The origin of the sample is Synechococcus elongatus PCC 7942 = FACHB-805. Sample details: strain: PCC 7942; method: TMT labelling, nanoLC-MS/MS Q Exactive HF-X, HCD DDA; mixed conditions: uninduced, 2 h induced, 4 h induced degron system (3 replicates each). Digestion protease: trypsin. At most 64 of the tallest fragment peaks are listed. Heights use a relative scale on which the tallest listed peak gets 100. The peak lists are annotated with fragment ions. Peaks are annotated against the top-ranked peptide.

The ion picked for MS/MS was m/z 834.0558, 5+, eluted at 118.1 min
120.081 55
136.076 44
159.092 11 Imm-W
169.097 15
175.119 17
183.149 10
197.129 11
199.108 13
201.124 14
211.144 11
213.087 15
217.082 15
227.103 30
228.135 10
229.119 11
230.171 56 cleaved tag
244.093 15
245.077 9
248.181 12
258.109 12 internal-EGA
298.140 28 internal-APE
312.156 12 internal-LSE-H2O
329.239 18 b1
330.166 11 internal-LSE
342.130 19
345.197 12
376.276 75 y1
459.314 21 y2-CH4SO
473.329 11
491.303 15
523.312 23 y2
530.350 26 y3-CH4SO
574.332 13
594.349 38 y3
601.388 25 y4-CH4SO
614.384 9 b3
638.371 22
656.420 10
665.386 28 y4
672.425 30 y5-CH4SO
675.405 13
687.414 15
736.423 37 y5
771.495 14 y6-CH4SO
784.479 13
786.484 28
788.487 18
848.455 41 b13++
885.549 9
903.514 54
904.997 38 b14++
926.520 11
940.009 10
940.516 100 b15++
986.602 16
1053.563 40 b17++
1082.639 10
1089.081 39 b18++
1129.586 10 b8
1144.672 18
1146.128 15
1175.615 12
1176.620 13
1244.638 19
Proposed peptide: [TMT6plex]-VWVSGNQEPLRAEIAPEALNEGAEVLSELVAAAM[Oxidation]K[TMT6plex]
Confidence: fairly confident
Also possible: none found
PTMs: a TMT 6/10/11-plex tag on the N-terminus, oxidation on M34 and a TMT 6/10/11-plex tag on K35; Chemical formula: C178[13C]8H303N45[15N]2O58S; Mass error: +7.0 ppm; Share of listed intensity explained: 52%; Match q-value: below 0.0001; Neutral mass: 4165.243 Da; Residues whose order the peaks leave open: W2-V3, S4-E8, P9-E13, P16-E17, L19-V30